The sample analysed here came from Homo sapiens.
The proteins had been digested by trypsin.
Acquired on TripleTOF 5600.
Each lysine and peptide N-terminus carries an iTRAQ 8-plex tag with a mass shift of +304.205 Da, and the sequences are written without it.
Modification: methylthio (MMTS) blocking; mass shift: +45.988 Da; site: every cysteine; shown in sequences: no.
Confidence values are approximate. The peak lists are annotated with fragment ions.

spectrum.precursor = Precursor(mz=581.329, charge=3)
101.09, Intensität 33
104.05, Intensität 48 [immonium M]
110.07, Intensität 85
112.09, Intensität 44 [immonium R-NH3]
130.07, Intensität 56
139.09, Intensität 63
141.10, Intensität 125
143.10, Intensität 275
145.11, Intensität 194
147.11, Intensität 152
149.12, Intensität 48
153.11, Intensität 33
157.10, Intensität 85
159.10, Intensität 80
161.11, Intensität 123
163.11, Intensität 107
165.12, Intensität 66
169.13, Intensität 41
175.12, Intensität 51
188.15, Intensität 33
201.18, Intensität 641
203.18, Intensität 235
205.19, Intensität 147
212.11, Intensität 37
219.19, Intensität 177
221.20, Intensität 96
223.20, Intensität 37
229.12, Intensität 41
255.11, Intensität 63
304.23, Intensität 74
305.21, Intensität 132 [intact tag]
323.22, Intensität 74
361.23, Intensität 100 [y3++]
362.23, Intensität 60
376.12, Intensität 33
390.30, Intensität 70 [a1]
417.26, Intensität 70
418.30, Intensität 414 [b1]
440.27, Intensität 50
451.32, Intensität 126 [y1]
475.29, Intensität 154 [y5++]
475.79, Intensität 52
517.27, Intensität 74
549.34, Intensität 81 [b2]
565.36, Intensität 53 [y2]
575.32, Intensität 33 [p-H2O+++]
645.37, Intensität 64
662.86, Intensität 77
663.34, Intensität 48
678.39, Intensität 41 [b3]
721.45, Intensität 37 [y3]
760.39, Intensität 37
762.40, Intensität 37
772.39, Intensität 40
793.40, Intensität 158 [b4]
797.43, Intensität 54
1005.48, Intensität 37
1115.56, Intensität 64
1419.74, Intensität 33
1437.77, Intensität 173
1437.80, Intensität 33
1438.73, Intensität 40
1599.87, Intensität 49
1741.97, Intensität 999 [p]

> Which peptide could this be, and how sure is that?
LMEDLDRNK (confidence 0.99)